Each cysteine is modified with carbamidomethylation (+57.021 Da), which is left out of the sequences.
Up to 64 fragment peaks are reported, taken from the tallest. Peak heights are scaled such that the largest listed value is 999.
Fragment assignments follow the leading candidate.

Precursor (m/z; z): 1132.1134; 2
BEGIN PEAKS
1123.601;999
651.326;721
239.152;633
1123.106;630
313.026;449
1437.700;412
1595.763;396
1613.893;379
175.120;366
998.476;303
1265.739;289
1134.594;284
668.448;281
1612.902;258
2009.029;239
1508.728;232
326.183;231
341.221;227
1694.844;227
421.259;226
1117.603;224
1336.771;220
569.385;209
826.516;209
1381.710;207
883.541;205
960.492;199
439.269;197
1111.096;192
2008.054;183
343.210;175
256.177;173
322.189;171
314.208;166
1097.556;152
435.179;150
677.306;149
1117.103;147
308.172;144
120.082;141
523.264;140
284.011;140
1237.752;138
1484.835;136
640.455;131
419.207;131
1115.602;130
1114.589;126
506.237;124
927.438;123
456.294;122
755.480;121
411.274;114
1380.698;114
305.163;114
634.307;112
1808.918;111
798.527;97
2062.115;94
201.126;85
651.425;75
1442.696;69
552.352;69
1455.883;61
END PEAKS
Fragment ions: {"175.120": "y1", "322.189": "y2", "523.264": "y4", "651.326": "y5", "927.438": "y7", "998.476": "y8", "1097.556": "y9", "1380.698": "y11", "1437.700": "y12", "1508.728": "y13", "1595.763": "y14", "1694.844": "y15", "2008.054": "y18", "256.177": "b2", "343.210": "b3", "456.294": "b4", "569.385": "b5", "668.448": "b6", "755.480": "b7", "826.516": "b8", "883.541": "b9", "1265.739": "b12", "1336.771": "b13", "1612.902": "b15", "305.163": "y2-17", "419.207": "y3-17", "506.237": "y4-17", "634.307": "y5-17", "239.152": "b2-17", "326.183": "b3-17", "439.269": "b4-17", "552.352": "b5-17", "651.425": "b6-17", "640.455": "a6", "798.527": "a8", "1237.752": "a12", "1123.106": "p-18^2+", "1123.601": "p-17^2+", "201.126": "internal SI", "314.208": "internal SII", "120.082": "imm(F)", "1613.893": "b15 13C"}
Leading candidate: VRSIIVSAGPWVAFEQSNFR
Conf.: secure, 99%
Bond coverage: 15 of 19
Organism: Homo sapiens
Neutral mass: 2262.212 Da

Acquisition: The origin of the sample is Homo sapiens. For digestion, trypsin was used. The spectra were recorded with HCD fragmentation.